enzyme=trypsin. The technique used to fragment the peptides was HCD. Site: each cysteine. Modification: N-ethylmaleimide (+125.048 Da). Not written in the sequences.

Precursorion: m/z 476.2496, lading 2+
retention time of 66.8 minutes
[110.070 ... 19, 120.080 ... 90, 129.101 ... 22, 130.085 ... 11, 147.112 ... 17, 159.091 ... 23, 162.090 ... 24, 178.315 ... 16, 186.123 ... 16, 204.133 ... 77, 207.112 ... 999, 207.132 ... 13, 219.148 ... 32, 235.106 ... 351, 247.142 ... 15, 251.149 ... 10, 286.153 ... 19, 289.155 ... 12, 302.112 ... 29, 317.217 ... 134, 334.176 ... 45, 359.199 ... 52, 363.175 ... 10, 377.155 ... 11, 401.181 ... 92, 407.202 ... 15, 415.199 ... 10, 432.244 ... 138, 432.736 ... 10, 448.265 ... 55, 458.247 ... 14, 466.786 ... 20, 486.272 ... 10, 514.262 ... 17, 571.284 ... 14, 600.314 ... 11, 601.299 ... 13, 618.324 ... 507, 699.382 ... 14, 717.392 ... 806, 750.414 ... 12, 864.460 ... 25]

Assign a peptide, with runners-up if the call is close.
SFVWDLGK - firm

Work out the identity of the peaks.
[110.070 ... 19 [n/a], 120.080 ... 90 [imm(F)], 129.101 ... 22 [y1-H2O+], 130.085 ... 11 [y1-NH3+], 147.112 ... 17 [y1+], 159.091 ... 23 [imm(W)], 162.090 ... 24 [n/a], 178.315 ... 16 [n/a], 186.123 ... 16 [y2-H2O+], 204.133 ... 77 [y2+], 207.112 ... 999 [a2+], 207.132 ... 13 [n/a], 219.148 ... 32 [int. FV-CO], 235.106 ... 351 [b2+], 247.142 ... 15 [int. FV], 251.149 ... 10 [n/a], 286.153 ... 19 [int. VW], 289.155 ... 12 [n/a], 302.112 ... 29 [int. WD], 317.217 ... 134 [y3+], 334.176 ... 45 [b3+], 359.199 ... 52 [y6++], 363.175 ... 10 [n/a], 377.155 ... 11 [n/a], 401.181 ... 92 [int. VWD], 407.202 ... 15 [n/a], 415.199 ... 10 [int. WDL], 432.244 ... 138 [y4+], 432.736 ... 10 [y7++], 448.265 ... 55 [n/a], 458.247 ... 14 [n/a], 466.786 ... 20 [n/a], 486.272 ... 10 [n/a], 514.262 ... 17 [int. VWDL], 571.284 ... 14 [n/a], 600.314 ... 11 [y5-H2O+], 601.299 ... 13 [y5-NH3+], 618.324 ... 507 [y5+], 699.382 ... 14 [y6-H2O+], 717.392 ... 806 [y6+], 750.414 ... 12 [n/a], 864.460 ... 25 [y7+]]